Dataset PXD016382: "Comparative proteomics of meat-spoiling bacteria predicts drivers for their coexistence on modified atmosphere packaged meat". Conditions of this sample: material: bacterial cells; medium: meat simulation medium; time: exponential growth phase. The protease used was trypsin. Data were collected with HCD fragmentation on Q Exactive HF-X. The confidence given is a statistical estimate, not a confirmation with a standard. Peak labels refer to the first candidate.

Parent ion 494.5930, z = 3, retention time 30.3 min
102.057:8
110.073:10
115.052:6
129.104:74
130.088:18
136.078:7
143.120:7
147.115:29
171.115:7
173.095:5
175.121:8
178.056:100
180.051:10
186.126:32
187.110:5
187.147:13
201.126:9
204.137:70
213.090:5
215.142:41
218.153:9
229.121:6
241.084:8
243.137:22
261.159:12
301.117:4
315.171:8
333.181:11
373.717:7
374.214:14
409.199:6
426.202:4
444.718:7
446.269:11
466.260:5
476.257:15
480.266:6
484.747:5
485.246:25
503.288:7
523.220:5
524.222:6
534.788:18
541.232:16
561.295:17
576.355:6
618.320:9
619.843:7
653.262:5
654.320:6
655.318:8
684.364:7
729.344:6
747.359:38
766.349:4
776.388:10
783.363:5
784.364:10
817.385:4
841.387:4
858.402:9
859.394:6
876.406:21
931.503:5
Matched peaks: 175.121 is y1 +R; 931.503 is y8; 466.260 is y8(2+); 534.788 is y9(2+) +H; 619.843 is y11(2+) +GI; 684.364 is y12(2+) +E; 115.052 is b1 +(+43.01)-A; 301.117 is b3 +EG; 654.320 is b12(2+); 315.171 is y5-NH3(2+); 102.057 is immonium E; 110.073 is immonium H
ID: (+43.01)-AEGIHGDLSQQKR
Confidence: 0.30
Runners-up: another sequence or form, 0.70